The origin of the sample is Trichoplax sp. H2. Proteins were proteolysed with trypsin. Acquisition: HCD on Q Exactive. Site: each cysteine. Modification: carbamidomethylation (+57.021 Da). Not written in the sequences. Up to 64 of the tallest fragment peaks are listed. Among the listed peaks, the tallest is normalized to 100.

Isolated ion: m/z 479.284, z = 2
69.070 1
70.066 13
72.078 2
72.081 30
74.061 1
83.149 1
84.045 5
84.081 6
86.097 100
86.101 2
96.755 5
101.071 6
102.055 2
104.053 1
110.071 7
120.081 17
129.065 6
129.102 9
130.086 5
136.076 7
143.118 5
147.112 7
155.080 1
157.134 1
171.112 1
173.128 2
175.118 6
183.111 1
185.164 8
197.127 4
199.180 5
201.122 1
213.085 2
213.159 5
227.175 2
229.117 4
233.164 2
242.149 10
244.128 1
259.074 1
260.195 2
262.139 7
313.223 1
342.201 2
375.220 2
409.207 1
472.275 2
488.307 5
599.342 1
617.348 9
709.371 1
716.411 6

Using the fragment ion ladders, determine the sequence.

The precursor at m/z 479.284 with charge 2+ has a neutral mass of 956.553 Da.

y ladder, starting at 19.018 for water plus a proton, read from the C-terminus:
y1 147.112: +128.094 = K
y2 262.139: +115.027 = D
y3 375.220: +113.081 = L/I
y4 488.307: +113.087 = L/I
y5 617.348: +129.041 = E
y6 716.411: +99.063 = V
Step from the last y ion to MH+: 241.15 = tentatively L/I + Q, order unknown

Stepping through the b ions from the N-terminus, beginning from a proton (1.007):
b 129.065: +128.058 = tentatively Q, or A + G, order unknown
b 242.149: +113.084 = L/I

Reading, N- to C-terminus: [128.058 Da]LVELLDK (unresolved stretches are given as masses). Leu and Ile weigh the same, so both are written L.

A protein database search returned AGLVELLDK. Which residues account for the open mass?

128.058: AG, 128.059 by calculation
Total: 956.554 Da calculated, 956.553 Da from the precursor.

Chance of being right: 0.99
Fragment matches:
  86.097 immonium L/I
  72.081 immonium V
  242.149 b3
  129.102 y1-H2O
  617.348 y5
  185.164 int. LV-CO
  147.112 y1
  262.139 y2
  84.081 immonium K-NH3
  101.071 a2
  716.411 y6
  129.065 b2
  488.307 y4
  213.159 int. LV
  130.086 y1-NH3
  143.118 int. GL-CO
  199.180 int. LL-CO
  84.045 immonium E-H2O
  229.117 int. VE
  342.201 int. LVE
  227.175 int. LL
  102.055 immonium E
  375.220 y3
  599.342 y5-H2O
  201.122 int. VE-CO
  244.128 y2-H2O
  171.112 int. GL